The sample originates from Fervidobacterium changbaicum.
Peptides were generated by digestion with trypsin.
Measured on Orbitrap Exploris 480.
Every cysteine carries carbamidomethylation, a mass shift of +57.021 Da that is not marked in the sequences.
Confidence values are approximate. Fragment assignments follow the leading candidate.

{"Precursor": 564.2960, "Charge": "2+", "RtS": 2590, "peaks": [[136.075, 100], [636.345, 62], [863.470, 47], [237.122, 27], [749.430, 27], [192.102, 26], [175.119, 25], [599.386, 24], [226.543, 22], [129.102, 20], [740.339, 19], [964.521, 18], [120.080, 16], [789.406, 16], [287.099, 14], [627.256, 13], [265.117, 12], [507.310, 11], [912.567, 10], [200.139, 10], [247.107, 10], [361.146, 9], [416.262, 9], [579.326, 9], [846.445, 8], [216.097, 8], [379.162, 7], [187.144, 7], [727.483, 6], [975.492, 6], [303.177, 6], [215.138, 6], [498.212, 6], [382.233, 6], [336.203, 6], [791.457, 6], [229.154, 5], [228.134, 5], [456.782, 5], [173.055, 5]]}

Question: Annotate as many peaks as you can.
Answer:
mz,ion
136.075,immonium Y
175.119,y1
200.139,int(NL-28)
216.097,int(TN)
228.134,int(NL)
237.122,a2
247.107,b2-18
265.117,b2
303.177,y2
361.146,b3-18
379.162,b3
416.262,y3
579.326,y4
636.345,y5
749.430,y6
846.445,y7-17
863.470,y7
964.521,y8

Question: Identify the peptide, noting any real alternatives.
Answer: YTNLGYIQR
Certainty: 0.99
Probable co-eluting peptide: DGNVLEYCR, charge 2, m/z 563.25; its peaks: b2 173.055, b3 287.099, y3 498.212, y4 627.256, y5 740.339